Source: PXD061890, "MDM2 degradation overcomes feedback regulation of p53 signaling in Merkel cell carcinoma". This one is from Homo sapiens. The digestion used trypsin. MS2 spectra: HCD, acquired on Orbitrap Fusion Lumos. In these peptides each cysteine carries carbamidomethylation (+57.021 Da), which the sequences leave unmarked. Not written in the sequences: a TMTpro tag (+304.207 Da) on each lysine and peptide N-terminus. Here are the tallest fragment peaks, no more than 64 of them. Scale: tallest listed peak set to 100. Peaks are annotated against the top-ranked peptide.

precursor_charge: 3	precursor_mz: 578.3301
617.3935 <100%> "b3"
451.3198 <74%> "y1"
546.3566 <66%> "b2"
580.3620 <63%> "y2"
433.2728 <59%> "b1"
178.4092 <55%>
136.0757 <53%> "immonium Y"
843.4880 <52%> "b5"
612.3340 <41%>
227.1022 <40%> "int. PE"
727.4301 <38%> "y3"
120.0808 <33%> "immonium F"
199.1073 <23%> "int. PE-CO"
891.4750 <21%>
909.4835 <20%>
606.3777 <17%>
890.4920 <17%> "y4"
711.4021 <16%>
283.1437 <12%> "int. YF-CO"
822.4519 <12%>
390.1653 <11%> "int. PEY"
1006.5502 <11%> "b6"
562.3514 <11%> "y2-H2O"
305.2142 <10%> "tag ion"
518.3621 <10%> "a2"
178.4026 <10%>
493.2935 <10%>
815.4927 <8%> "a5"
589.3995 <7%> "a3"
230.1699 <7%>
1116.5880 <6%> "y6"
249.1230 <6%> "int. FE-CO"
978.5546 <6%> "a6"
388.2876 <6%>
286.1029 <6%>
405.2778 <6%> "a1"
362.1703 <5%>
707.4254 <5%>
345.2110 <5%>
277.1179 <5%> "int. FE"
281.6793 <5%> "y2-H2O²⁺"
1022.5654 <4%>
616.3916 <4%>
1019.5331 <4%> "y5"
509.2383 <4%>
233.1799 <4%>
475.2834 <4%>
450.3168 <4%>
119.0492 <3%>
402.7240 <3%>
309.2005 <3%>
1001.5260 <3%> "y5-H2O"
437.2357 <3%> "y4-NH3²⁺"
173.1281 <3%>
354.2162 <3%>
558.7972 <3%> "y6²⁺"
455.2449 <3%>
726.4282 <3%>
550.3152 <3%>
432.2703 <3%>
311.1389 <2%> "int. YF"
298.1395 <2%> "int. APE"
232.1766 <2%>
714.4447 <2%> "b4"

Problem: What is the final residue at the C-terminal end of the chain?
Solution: The residue is lysine (K).

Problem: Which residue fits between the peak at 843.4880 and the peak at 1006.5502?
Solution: Here the gap is 163.0622, a match for tyrosine (Y) with its residue mass of 163.0633.

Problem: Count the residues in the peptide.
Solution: The peptide is 9 residues long.

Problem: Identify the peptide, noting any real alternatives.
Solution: QIAPEYFEK
How sure: confident, 99%

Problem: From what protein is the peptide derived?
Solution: Protein DENND6A (DENND6A, Q8IWF6), residues 191 to 199.